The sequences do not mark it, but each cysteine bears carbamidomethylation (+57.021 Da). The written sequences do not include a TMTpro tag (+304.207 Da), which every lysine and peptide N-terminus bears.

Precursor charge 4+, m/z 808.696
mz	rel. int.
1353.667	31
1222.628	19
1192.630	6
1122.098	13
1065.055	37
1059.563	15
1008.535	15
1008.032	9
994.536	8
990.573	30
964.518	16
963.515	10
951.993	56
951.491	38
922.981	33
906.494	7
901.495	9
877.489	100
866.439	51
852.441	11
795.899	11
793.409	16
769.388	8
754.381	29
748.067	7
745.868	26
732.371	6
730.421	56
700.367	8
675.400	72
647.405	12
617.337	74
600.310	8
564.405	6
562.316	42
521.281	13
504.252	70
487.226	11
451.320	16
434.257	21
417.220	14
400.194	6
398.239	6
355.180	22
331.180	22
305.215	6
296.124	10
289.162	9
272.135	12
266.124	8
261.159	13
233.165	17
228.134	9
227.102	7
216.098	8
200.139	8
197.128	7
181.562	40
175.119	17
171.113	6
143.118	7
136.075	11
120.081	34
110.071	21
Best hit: EQLPESAYMHQLLGLNLLFLLSQNR
Confidence in the match: 0.99
Chemical formula: C140[13C]7H236N36[15N]2O41S; Theoretical neutral mass: 3230.7446 Da; Share of listed intensity explained: 78%; Cleavages seen: 21 of 24; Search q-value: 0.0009; Protein match: 26S proteasome non-ATPase regulatory subunit 8 (PSMD8, P48556); Residues: 180-204; Protein's organism: Homo sapiens; Measured neutral mass: 3230.755 Da
Assignments: 877.489 y7 | 617.337 y5 | 675.400 b3 | 504.252 y4 | 730.421 y6 | 951.993 b14++ 13C | 866.439 b12++ | 562.316 b2 | 951.491 b14++ | 1065.055 b16++ | 120.081 immonium F | 922.981 b13++ | 1353.667 b9 | 990.573 y8 | 745.868 b10++ | 434.257 b1 | 110.071 immonium H | 1222.628 b8 | 233.165 internal LF-CO | 175.119 y1 | 1008.535 b15++ 13C | 1059.563 b7 | 417.220 y3 | 261.159 internal LF | 272.135 y2-NH3 | 647.405 a3 | 136.075 immonium Y | 487.226 y4-NH3 | 289.162 y2 | 1008.032 b15++ | 901.495 b5 | 228.134 internal LN | 216.098 internal SQ | 600.310 y5-NH3 | 266.124 internal HQ | 200.139 internal LN-CO | 227.102 internal PE | 143.118 internal LG-CO | 305.215 cleaved tag | 398.239 internal LGLN | 400.194 y3-NH3 | 171.113 internal LG

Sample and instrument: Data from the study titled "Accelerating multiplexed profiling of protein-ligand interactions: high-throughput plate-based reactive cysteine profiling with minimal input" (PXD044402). This sample is of Homo sapiens origin. Experimental condition: strain: HEK293T; material: cell lysate; extract: DBIA-labelled cysteine peptides, streptavidin enrichment. The peptides result from digestion with trypsin. Spectra from Orbitrap Eclipse, fragmentation method HCD.